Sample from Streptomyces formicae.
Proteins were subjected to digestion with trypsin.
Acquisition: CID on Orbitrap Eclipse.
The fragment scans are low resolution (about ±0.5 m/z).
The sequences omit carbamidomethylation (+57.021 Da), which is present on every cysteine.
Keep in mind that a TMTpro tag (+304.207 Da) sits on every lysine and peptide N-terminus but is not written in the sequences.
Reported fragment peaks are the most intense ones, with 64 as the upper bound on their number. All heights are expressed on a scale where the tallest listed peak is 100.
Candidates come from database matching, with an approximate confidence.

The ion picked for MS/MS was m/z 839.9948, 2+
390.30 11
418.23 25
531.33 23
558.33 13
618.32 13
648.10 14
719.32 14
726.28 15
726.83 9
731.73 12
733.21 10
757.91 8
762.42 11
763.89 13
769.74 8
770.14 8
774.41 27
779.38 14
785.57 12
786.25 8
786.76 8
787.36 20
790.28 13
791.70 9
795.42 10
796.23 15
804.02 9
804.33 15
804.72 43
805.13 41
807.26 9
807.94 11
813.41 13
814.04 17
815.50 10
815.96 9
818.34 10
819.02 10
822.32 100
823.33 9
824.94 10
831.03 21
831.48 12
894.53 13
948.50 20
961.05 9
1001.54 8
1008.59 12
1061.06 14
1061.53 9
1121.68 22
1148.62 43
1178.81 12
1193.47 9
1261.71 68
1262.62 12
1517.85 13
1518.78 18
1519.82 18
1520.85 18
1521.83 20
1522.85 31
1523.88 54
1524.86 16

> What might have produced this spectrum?
IISLYNIGPAASR
Confidence: 0.99

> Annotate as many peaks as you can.
390.30 (a1+); 418.23 (b1+); 531.33 (b2+ or y10++); 558.33 (y6+); 618.32 (b3+); 785.57 (y8+); 831.03 (precursor-H2O++); 894.53 (b5+); 948.50 (y9+); 1008.59 (b6+); 1061.53 (y10+); 1121.68 (b7+); 1148.62 (y11+); 1178.81 (b8+); 1261.71 (y12+); 1262.62 (y12+ iso1)

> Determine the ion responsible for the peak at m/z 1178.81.
Peak m/z 1178.81 -> b8+: the first 8 residues (IISLYNIG), charge 1+.